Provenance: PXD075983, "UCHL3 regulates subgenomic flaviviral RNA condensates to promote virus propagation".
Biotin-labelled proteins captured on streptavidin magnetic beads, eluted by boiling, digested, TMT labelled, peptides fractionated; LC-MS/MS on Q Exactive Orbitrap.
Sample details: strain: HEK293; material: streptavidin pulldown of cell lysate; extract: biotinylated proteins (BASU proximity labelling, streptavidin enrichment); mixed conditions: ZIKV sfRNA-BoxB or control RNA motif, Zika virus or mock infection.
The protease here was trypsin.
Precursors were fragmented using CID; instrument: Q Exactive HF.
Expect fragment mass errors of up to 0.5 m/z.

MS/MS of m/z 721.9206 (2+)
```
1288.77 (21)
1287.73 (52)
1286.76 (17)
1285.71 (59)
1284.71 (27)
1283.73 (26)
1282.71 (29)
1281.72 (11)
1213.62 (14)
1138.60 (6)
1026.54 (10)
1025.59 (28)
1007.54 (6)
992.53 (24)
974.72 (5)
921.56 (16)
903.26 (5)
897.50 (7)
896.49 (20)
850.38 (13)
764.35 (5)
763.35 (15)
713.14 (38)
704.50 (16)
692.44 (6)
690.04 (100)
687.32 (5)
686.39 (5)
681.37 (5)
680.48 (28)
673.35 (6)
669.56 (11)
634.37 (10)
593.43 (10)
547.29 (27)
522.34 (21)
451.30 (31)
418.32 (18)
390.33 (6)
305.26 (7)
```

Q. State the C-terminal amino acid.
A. Lysine (K).

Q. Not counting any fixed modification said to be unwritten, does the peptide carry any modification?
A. Yes. Reportable: a TMTpro tag on the N-terminus and a TMTpro tag on K8.

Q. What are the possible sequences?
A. {"[+304.2071]-LESESAAK[+304.2071]": 0.99}

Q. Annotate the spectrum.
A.
713.14	precursor-H2O 2+
451.30	y(1)
1025.59	y(7)
680.48	y(4)
547.29	b(2)
992.53	b(7)
522.34	y(2)
896.49	y(6)
418.32	b(1)
921.56	b(6)
763.35	b(4)
850.38	b(5)
634.37	b(3)
593.43	y(3)
1026.54	y(7) 13C
897.50	y(6) 13C
390.33	a(1)
1007.54	y(7)-H2O
764.35	b(4) 13C
681.37	y(4) 13C

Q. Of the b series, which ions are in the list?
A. b1, b2, b3, b4, b5, b6 and b7.

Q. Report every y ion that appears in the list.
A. y1, y2, y3, y4, y6 and y7.

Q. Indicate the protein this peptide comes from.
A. Golgin subfamily A member 4 (GOLGA4, Q13439), residues 1629 to 1636.